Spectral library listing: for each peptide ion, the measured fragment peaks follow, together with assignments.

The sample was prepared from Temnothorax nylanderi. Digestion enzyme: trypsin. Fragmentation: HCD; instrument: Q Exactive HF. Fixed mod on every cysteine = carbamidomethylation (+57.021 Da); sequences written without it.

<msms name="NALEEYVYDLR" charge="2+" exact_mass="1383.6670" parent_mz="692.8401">
<mz_array>147.11 158.09 159.09 160.04 173.13 175.12 178.05 183.15 186.09 197.13 198.09 201.12 210.03 215.14 226.12 228.27 240.13 243.14 259.09 262.14 278.05 284.99 285.16 288.20 299.17 379.23 483.99 566.29 665.37 733.39 756.40 774.41 775.40 828.42 957.47 993.02 995.54 1022.35 1086.52 1199.59</mz_array>
<intensity_array>37 89 14 29 32 55 100 15 78 15 18 23 42 20 17 95 21 32 13 23 25 63 17 86 49 19 17 16 26 16 16 17 25 69 55 18 16 15 93 40</intensity_array>
<ann>"" "a2" "" "" "" "y1" "" "" "b2" "" "" "" "" "LE-CO internal" "" "" "" "LE internal" "EE internal" "" "" "" "" "y2" "b3" "" "" "y4" "y5" "" "" "" "" "y6" "y7" "" "" "" "y8" "y9"</ann>
</msms>
Confidence: almost certain, 99%

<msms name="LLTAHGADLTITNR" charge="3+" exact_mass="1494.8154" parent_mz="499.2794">
<mz_array>159.09 160.04 175.12 176.02 178.05 197.13 199.18 210.03 215.14 220.93 225.13 228.28 233.17 259.09 261.97 262.15 310.18 361.22 390.21 408.00 496.26 503.30 549.29 567.29 568.30 604.34 622.29 650.18 656.35 674.36 675.37 690.78 721.22 735.37 736.37 745.44 754.34 779.40 813.44 960.51</mz_array>
<intensity_array>31 29 49 21 100 67 36 29 39 17 14 32 32 16 37 17 23 25 39 13 17 34 26 17 20 28 16 32 14 24 14 25 34 31 35 24 33 19 20 40</intensity_array>
<ann>"" "" "y1" "" "" "" "a2" "" "" "" "" "" "" "" "" "" "" "" "y3" "" "" "y4" "y10++" "" "" "y5" "" "" "" "" "" "" "" "" "" "" "" "b8" "" "y9"</ann>
</msms>
Confidence: almost certain, 98%